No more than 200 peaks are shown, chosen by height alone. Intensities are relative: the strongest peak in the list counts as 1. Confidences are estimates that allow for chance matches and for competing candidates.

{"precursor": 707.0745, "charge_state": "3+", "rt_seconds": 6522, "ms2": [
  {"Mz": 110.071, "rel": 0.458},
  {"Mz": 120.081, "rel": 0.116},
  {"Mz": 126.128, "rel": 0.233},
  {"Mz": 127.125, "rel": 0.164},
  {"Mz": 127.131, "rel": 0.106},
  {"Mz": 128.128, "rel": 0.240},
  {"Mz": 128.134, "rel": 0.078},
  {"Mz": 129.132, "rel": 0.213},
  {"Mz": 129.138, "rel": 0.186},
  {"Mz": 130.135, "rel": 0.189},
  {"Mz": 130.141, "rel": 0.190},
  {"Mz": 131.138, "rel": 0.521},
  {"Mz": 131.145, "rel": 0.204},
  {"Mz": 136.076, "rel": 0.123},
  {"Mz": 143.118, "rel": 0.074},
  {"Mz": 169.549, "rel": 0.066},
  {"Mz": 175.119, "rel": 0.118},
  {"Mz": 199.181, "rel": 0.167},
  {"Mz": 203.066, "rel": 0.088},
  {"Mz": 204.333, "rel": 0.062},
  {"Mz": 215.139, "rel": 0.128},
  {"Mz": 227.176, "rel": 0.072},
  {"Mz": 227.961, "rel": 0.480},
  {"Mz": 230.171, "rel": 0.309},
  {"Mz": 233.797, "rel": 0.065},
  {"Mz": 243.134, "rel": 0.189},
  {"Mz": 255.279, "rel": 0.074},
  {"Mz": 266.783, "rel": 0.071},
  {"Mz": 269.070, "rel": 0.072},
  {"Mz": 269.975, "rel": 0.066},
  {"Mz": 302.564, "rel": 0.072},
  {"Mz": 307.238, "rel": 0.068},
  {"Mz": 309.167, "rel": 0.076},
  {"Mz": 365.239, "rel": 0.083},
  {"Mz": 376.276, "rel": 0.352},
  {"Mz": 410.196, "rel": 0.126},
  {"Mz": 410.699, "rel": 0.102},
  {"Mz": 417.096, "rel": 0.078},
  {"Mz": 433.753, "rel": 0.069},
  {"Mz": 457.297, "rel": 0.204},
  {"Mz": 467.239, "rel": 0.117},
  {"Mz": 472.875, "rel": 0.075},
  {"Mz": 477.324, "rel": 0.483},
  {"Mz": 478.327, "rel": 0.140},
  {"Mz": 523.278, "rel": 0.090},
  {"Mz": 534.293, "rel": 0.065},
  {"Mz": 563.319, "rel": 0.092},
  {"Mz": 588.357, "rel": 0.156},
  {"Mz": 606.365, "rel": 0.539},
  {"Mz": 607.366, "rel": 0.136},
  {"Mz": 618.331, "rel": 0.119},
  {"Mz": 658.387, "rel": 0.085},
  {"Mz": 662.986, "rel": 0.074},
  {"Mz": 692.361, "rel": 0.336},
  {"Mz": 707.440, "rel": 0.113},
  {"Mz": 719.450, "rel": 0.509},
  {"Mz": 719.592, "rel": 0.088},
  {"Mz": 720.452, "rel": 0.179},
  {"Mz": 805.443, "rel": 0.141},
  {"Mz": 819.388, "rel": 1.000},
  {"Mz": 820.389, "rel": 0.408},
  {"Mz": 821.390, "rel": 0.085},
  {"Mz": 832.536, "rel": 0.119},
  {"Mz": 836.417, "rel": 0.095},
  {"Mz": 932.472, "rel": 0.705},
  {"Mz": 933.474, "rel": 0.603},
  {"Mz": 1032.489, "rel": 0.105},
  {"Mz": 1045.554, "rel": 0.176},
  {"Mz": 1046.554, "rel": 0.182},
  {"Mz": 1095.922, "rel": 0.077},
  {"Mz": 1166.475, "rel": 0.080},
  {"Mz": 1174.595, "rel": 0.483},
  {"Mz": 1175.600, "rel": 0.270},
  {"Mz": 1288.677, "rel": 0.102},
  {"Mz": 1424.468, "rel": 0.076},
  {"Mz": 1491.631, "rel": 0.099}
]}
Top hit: [TMT6plex]-NIC[Carbamidomethyl]SDLLELLIETK[TMT6plex] (prob. 0.99)
Modifications: a TMT 6/10/11-plex tag on the N-terminus, carbamidomethylation on C3 and a TMT 6/10/11-plex tag on K14
Precursor error: +0.2 ppm
Bond coverage: 10 of 13
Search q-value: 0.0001
Order not fixed by the main ion series: N1-I2, C3-D5
Annotated peaks: reporter ion at 126.128 | reporter ion at 127.125 | reporter ion at 127.131 | reporter ion at 128.128 | reporter ion at 128.134 | reporter ion at 129.132 | reporter ion at 129.138 | reporter ion at 130.135 | reporter ion at 130.141 | reporter ion at 131.138 | reporter ion at 131.145 | internal LL-CO at 199.181 | internal SD at 203.066 | internal LE-CO at 215.139 | internal LL at 227.176 | whole tag at 230.171 | internal LE at 243.134 | y1 at 376.276 | b2 at 457.297 | y2 at 477.324 | y2 isotope at 478.327 | y3-H2O at 588.357 | y3 at 606.365 | y3 isotope at 607.366 | y4 at 719.450 | y4 isotope at 720.452 | b5 at 819.388 | b5 isotope at 820.389 | b5 2nd isotope at 821.390 | y5 at 832.536 | b6 at 932.472 | b6 isotope at 933.474 | b7 at 1045.554 | b7 isotope at 1046.554 | b8 at 1174.595 | b8 isotope at 1175.600

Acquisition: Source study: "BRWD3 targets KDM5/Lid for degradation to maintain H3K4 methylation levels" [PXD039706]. The specimen is from Drosophila melanogaster. Conditions of this sample: material: embryos; time: 18-24 h after egg laying; extract: anti-HA immunoprecipitation; mixed conditions: BRWD3-HA IP and Oregon-R control IP, 3 replicates each. The peptides result from digestion with trypsin. Fragmentation: HCD; instrument: Orbitrap Fusion.